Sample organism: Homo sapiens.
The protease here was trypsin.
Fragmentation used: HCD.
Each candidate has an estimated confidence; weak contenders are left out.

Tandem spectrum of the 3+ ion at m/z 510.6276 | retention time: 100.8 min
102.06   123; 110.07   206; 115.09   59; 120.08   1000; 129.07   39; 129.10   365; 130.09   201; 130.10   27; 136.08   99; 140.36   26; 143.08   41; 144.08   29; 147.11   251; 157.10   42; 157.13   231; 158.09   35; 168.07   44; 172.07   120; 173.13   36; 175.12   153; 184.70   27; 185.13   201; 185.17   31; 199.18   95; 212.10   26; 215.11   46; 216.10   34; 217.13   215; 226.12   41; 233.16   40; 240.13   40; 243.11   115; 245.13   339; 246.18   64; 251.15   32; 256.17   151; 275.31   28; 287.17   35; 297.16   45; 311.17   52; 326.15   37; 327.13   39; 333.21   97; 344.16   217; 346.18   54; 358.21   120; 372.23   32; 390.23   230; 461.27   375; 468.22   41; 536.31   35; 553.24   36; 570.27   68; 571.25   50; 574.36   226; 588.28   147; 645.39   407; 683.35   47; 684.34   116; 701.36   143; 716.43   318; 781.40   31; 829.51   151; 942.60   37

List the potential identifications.
NGATPFILAAIAGSVK (firm)

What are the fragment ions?
120.08 (imm F), 645.39 (y7), 461.27 (y5), 129.10 (y1-H2O), 245.13 (internal PF), 716.43 (y8), 147.11 (y1), 157.13 (internal LA-CO), 390.23 (y4), 574.36 (y6), 344.16 (b4), 217.13 (internal PF-CO), 130.09 (y1-NH3), 185.13 (internal LA), 829.51 (y9), 256.17 (internal LAA), 588.28 (b6), 701.36 (b7), 358.21 (internal PFI), 172.07 (b2), 684.34 (b7-NH3), 243.11 (b3), 333.21 (y3), 570.27 (b6-H2O), 246.18 (y2), 115.09 (internal AA-CO), 346.18 (internal TPF), 571.25 (b6-NH3), 683.35 (b7-H2O), 215.11 (a3), 143.08 (internal AA), 129.07 (internal GA), 327.13 (b4-NH3), 942.60 (y10), 326.15 (b4-H2O), 216.10 (internal AGS), 372.23 (y4-H2O), 144.08 (a2)

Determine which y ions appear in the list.
y1, y2, y3, y4, y5, y6, y7, y8, y9 and y10.